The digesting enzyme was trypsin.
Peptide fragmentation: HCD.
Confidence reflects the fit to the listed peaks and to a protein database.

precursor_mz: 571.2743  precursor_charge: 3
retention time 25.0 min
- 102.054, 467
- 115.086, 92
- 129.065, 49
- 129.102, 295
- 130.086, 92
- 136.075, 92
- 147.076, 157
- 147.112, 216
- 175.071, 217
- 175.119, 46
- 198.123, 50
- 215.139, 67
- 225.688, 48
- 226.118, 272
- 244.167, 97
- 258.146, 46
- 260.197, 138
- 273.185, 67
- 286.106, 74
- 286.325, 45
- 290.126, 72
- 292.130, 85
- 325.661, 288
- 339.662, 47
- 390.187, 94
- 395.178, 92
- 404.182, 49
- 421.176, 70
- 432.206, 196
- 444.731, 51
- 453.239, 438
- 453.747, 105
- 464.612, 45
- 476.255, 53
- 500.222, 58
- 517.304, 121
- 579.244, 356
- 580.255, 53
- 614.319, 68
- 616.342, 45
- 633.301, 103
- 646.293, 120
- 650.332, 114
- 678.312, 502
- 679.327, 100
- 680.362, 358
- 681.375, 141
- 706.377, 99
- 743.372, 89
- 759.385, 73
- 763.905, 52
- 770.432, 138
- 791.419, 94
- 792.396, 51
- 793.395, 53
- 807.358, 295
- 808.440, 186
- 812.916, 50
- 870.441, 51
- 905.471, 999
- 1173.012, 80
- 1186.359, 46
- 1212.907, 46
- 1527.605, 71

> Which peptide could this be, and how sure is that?
SSEKM(ox)VEPQYQELK (prob. 90%)

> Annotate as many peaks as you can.
147.112 y1 | 260.197 y2 | 517.304 y4 | 680.362 y5 | 905.471 y7 | 453.239 y7 2+ | 175.071 b2 | 432.206 b4 | 579.244 b5 | 290.126 b5 2+ | 678.312 b6 | 339.662 b6 2+ | 807.358 b7 | 404.182 b7 2+ | 129.102 y1-H2O | 130.086 y1-NH3 | 444.731 y7-NH3 2+ | 286.106 b3-H2O | 614.319 b6-CH4SO | 395.178 b7-H2O 2+ | 147.076 a2 | 198.123 internal-PQ-CO | 226.118 internal-PQ | 258.146 internal-EK | 292.130 internal-QY | 102.054 imm. E | 136.075 imm. Y